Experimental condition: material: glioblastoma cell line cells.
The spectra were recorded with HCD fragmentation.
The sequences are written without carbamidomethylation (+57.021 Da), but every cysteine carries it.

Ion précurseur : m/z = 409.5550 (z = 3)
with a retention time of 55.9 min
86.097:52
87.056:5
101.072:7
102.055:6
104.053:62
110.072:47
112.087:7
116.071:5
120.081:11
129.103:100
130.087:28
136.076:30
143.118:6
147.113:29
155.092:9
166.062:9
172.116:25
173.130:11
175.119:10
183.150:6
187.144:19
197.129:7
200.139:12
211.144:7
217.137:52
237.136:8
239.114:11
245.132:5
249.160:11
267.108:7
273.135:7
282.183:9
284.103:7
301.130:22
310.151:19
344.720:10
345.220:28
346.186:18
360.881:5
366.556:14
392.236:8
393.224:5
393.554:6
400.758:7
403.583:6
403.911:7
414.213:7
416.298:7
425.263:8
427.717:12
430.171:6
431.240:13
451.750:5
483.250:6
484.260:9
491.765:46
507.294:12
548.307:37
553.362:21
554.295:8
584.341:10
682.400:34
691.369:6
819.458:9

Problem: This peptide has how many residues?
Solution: 9 residues.

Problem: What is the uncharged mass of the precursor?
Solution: By the relation M = (m/z − 1.00728) × 3, M is 1225.643 Da.

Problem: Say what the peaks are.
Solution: 86.097 = immonium L/I, 102.055 = immonium E, 104.053 = immonium M, 110.072 = immonium H, 112.087 = immonium R-NH3, 129.103 = y1-H2O, 130.087 = y1-NH3, 136.076 = immonium Y, 147.113 = y1, 200.139 = y3-NH3 2+, 217.137 = a2, 239.114 = internal HE-CO, 245.132 = b2, 267.108 = internal HE, 273.135 = internal YH-CO, 301.130 = internal YH, 414.213 = internal LYH, 416.298 = y3, 430.171 = internal YHE, 483.250 = y7-NH3 2+, 491.765 = y7 2+, 548.307 = y8 2+, 553.362 = y4, 682.400 = y5, 819.458 = y6

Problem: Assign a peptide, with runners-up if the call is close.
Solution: MLYHEHLRK
Estimated confidence: 0.99

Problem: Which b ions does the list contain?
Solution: b2.

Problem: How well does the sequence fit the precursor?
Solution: The m/z calculates to 409.5536, so the error is +3.4 ppm.

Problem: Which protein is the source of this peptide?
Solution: Nuclear pore complex protein Nup205 (NUP205, Q92621), residues 563 to 571.